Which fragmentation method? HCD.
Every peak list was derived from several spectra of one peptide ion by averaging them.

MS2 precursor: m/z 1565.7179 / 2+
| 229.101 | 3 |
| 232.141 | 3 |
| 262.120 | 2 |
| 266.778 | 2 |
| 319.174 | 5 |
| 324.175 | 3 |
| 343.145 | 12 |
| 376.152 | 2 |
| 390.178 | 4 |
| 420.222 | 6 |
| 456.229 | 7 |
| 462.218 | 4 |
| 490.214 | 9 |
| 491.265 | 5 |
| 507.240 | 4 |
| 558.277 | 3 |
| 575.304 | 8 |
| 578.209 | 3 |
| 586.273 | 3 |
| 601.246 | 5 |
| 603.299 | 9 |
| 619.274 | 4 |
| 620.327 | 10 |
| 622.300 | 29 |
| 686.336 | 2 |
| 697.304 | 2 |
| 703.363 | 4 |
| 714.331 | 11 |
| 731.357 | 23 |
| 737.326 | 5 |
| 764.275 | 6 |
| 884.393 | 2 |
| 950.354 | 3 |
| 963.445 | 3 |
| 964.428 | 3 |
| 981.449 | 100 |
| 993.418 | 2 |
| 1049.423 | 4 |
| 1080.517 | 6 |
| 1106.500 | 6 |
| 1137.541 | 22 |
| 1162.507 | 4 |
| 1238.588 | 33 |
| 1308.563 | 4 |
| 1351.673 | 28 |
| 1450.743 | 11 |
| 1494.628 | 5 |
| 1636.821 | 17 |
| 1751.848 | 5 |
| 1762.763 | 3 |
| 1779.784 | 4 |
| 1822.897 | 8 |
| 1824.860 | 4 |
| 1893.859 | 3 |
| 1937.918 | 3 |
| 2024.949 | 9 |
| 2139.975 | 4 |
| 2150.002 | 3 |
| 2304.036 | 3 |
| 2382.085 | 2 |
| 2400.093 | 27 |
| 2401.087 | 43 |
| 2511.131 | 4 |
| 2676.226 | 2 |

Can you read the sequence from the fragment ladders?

Precursor: m/z 1565.7179; charge: 2+; neutral mass: 3129.421 Da.

y fragments, read from the C-terminus, starting with one water and one proton (19.018):
y2 232.141: +213.123 = tentatively G + R, or N + V, order unknown
y3 319.174: +87.033 = S
y4 420.222: +101.048 = T
y6 622.300: +202.078 = tentatively A + M, or C + V, or D + S, or T + T, order unknown
y7 737.326: +115.026 = D
y8 884.393: +147.067 = F
y9 981.449: +97.056 = P
y10 1080.517: +99.068 = V
y11 1137.541: +57.024 = G
y12 1238.588: +101.047 = T
y13 1351.673: +113.085 = L/I
y14 1450.743: +99.070 = V
y15 1636.821: +186.078 = W
y16 1751.848: +115.027 = D
y17 1822.897: +71.049 = A
y18 1937.918: +115.021 = D
y19 2024.949: +87.031 = S
y20 2139.975: +115.026 = D
y22 2400.093: +260.118 = tentatively L/I + M(+15.99), or P + Y, order unknown
End of the y ladder to MH+: 730.34 = a gap, not read here

b series | from N-terminus | start H+ (1.007):
b? 456.229: +455.222 = a gap, not read here
b? 603.299: +147.070 = F
b? 731.357: +128.058 = Q
b? 1106.500: +375.143 = a gap, not read here
b? 1308.563: +202.063 = tentatively A + M, or C + V, or D + S, order unknown
b? 1494.628: +186.065 = tentatively W, or A + D, or E + G, order unknown
b? 1779.784: +285.156 = tentatively E + R, or V + W, order unknown
b? 2150.002: +370.218 = a gap, not read here

What the steps support is [455.222 Da]FQ[260.118 Da]DSDADWVLTGVPFD[202.078 Da]TS[213.123 Da]; they leave the rest open. L stands for leucine or isoleucine, which have the same mass.

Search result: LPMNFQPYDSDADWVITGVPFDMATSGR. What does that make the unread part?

Gap 455.222 -> LPMN (455.220)
Gap 260.118 -> PY (260.116)
Gap 202.078 -> MA (202.078)
Gap 213.123 -> GR (213.123)
The peptide's calculated mass is 3129.421 Da.

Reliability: very high
Peak identities: 229.101 int. PM | 232.141 y2 | 262.120 int. NF | 319.174 y3 | 324.175 b3-H2O | 343.145 int. PMN | 376.152 int. PYD | 390.178 int. NFQ | 420.222 y4 | 456.229 b4 | 490.214 int. PMNF | 575.304 a5 | 578.209 int. PYDSD | 586.273 b5-NH3 | 603.299 b5 | 622.300 y6 | 703.363 a6 | 714.331 b6-NH3 | 731.357 b6 | 737.326 y7 | 884.393 y8 | 963.445 y9-H2O | 964.428 y9-NH3 | 981.449 y9 | 1080.517 y10 | 1106.500 b9 | 1137.541 y11 | 1238.588 y12 | 1308.563 b11 | 1351.673 y13 | 1450.743 y14 | 1494.628 b13 | 1636.821 y15 | 1751.848 y16 | 1762.763 b15-NH3 | 1779.784 b15 | 1822.897 y17 | 1937.918 y18 | 2024.949 y19 | 2139.975 y20 | 2150.002 b19 | 2382.085 y22-H2O | 2400.093 y22 | 2401.087 y22 13C | 2511.131 y23-NH3